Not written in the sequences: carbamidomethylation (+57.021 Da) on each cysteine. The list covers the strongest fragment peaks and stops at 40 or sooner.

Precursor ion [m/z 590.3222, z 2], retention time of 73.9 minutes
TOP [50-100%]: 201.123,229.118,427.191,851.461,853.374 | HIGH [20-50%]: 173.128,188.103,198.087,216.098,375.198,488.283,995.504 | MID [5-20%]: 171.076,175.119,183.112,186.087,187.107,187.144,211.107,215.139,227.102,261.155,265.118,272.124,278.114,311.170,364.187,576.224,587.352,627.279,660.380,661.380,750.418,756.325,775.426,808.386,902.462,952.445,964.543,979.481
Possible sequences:
1. NTITYVINNK (prob. 99%)
Molecular formula: C52H86N14O17
Calculated mass: 1178.6295 Da
Precursor error: +0.3 ppm
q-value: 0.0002
Protein match: Radical SAM core domain-containing protein (aq_2060, O67843)
Taxon: Aquifex aeolicus
Order not fixed by the main ion series: N1-T2, N9-K10
Annotated peaks: a2 = 188.103, b2-H2O = 198.087, b2 = 216.098, y2 = 261.155, b3-H2O = 311.170, TYV internal = 364.187, y3 = 375.198, y4 = 488.283, y5 = 587.352, y6 = 750.418, y7 = 851.461, b8-NH3 = 902.462, y8 = 964.543
Likely co-fragmented peptide: EVVPEGYEMK, 2+, precursor 590.78. Ions: b2 = 229.118, y5 = 627.279, y6 = 756.325, y7 = 853.374, y8 = 952.445

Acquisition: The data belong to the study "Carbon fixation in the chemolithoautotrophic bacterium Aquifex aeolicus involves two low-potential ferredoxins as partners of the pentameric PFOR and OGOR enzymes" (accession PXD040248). Sample origin: Aquifex aeolicus. Sample details: strain: VF5; material: cells; medium: SME mineral medium with thiosulfate under H2/CO2; time: late exponential phase; extract: total protein extract (5% SDS), S-Trap digestion. Proteolysis was carried out with trypsin. The mass spectrometer used was Q Exactive, with HCD as the fragmentation method.